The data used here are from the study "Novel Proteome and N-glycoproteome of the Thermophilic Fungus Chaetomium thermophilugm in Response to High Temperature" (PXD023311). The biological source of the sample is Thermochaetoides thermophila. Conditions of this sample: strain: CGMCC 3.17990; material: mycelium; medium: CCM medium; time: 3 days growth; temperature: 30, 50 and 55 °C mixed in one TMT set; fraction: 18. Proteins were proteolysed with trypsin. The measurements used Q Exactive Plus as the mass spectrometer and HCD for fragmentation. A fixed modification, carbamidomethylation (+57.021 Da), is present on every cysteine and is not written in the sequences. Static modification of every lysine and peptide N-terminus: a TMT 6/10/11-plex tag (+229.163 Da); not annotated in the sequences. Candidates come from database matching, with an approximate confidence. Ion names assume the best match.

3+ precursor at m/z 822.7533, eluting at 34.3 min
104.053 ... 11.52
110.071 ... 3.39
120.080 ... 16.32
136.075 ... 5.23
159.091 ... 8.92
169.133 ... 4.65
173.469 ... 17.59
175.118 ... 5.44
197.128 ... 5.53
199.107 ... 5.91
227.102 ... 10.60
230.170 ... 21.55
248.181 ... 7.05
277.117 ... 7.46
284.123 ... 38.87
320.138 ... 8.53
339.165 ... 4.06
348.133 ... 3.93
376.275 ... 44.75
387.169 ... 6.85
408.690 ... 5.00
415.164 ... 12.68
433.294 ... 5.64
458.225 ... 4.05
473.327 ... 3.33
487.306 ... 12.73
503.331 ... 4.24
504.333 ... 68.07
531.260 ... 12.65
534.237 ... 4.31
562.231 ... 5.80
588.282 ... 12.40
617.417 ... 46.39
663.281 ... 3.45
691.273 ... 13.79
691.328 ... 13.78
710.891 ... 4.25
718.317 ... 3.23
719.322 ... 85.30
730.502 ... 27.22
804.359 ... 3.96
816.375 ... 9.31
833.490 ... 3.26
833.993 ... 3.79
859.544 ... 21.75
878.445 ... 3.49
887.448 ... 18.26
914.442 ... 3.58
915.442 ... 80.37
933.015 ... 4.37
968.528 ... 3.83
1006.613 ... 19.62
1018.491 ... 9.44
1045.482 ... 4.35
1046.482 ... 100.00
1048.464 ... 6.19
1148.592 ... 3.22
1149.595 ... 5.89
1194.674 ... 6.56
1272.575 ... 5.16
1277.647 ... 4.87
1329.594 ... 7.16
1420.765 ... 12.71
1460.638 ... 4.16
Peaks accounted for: 104.053 -> Imm-M | 120.080 -> Imm-F | 169.133 -> internal-PV-CO | 197.128 -> internal-PV | 199.107 -> internal-PE-CO | 227.102 -> internal-PE | 230.170 -> whole tag | 277.117 -> internal-FE | 284.123 -> internal-PEG | 376.275 -> y1 | 415.164 -> internal-MPEG | 487.306 -> y2-NH3 | 504.333 -> y2 | 531.260 -> b3 | 562.231 -> internal-PEGMF | 588.282 -> b4 | 617.417 -> y3 | 691.273 -> internal-PEGMFE | 691.328 -> a5 | 710.891 -> y10++ | 719.322 -> b5 | 730.502 -> y4 | 816.375 -> b6 | 859.544 -> y5 | 887.448 -> a7 | 915.442 -> b7 | 1006.613 -> y6 | 1018.491 -> a8 | 1046.482 -> b8 | 1194.674 -> y8 | 1272.575 -> b10 | 1329.594 -> b11 | 1420.765 -> y10 | 1460.638 -> b12
Best hit: GEDGMPVMPEGMFELIQK (prob. 0.99)
Modified residues: only the fixed ones; Elemental formula: C103[13C]8H178N22[15N]2O32S3; Monoisotopic mass: 2465.2410 Da; Mass error: -1.2 ppm; Share of listed intensity explained: 83%; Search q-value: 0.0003; From protein: DUF431 domain-containing protein (CTHT_0063250, G0SEC4); Location: 179-196; Taxon: Chaetomium thermophilum; Observed mass: 2465.238 Da; Residues the ladder does not order: G1-D3, P9-E10